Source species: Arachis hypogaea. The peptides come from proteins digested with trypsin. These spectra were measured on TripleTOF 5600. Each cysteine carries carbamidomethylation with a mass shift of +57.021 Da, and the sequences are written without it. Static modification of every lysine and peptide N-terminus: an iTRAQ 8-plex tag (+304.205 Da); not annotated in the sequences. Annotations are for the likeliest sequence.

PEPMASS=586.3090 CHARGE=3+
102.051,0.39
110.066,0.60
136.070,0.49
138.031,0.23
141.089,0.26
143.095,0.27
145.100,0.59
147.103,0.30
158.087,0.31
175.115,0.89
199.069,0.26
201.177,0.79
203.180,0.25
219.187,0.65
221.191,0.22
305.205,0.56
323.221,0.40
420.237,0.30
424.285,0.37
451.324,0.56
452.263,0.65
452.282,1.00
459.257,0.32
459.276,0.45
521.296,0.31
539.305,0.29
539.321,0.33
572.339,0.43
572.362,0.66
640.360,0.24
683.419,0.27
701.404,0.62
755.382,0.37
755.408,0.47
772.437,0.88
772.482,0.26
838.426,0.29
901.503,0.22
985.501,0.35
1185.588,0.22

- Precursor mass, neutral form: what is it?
  1755.905 Da, from (m/z − 1.00728) × 3.

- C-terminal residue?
  Arginine (R)

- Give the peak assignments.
  175.115: y1; 424.285: a1; 452.282: b1; 459.276: y4; 521.296: b2-H2O; 539.321: b2; 572.362: y5; 640.360: b3; 701.404: y6; 755.382: b4; 755.408: y7-NH3; 772.437: y7; 838.426: b5-H2O; 985.501: y9-NH3; 1185.588: b8

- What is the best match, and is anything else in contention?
  FSTDTEAELNAVR
Assignment confidence: near certain, 99%

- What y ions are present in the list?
  y1, y4, y5, y6 and y7.